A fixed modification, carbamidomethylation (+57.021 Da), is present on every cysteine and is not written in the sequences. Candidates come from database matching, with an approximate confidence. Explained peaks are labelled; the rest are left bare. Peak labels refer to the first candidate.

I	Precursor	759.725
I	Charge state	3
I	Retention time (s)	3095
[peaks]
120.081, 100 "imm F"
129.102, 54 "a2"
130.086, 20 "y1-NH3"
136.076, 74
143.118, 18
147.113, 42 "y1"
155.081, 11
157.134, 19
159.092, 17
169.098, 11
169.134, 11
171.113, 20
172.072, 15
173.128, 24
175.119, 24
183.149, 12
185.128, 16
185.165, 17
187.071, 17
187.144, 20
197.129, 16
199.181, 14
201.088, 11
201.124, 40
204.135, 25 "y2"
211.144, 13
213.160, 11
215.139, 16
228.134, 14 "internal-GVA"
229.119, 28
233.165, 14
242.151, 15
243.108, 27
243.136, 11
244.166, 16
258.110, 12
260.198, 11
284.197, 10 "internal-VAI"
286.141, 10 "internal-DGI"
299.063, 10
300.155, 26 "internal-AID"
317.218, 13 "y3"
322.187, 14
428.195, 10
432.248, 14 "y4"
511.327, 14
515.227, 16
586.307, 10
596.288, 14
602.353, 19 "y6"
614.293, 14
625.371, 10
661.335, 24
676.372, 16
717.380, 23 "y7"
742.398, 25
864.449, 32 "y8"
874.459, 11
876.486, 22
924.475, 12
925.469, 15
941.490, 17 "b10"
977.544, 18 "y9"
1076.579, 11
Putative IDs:
  VGVAIDSLADMEVLFDGIDLGK (highly likely)
Theoretical neutral mass: 2276.1610 Da
Share of listed intensity explained: 35%
Cleavages seen: 9 of 21
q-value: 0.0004
Precursor neutral mass: 2276.153 Da
Residues the ladder does not order: V1-D10, M11-V13, G17-I18

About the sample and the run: The proteins underwent trypsin digestion. Acquisition: HCD on Q Exactive HF.